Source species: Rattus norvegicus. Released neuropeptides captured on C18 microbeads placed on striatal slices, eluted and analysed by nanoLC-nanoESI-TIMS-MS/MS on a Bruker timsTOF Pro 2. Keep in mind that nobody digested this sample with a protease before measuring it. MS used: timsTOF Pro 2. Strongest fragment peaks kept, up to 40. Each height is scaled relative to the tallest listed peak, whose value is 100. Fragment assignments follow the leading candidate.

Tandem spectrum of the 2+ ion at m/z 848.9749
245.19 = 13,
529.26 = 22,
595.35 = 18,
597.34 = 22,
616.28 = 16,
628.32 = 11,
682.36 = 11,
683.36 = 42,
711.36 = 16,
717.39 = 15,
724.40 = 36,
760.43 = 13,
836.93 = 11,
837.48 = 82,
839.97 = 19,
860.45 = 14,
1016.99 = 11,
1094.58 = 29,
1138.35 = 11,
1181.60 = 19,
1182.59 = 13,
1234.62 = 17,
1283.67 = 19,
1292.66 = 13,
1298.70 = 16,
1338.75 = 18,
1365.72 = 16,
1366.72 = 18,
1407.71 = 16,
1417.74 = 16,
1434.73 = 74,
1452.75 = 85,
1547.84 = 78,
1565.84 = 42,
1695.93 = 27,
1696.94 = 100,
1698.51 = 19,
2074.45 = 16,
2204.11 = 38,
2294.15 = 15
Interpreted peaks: 1696.94 -> precursor, 1452.75 -> b15, 837.48 -> b8, 1547.84 -> b16-H2O, 1434.73 -> b15-H2O, 683.36 -> b14 2+, 1565.84 -> b16, 724.40 -> b7, 1094.58 -> b11, 839.97 -> precursor-H2O 2+, 1181.60 -> b12, 1366.72 -> b14 iso1, 595.35 -> b6, 1298.70 -> y13, 1365.72 -> b14, 860.45 -> y9, 1182.59 -> b12 iso1, 245.19 -> y2
Match: GKVNPVEIGAESLASLL (almost certain)
PTMs: none
Molecular formula: C75H129N19O25
Calculated mass: 1695.9407 Da
Backbone bonds with an ion: 9 of 16
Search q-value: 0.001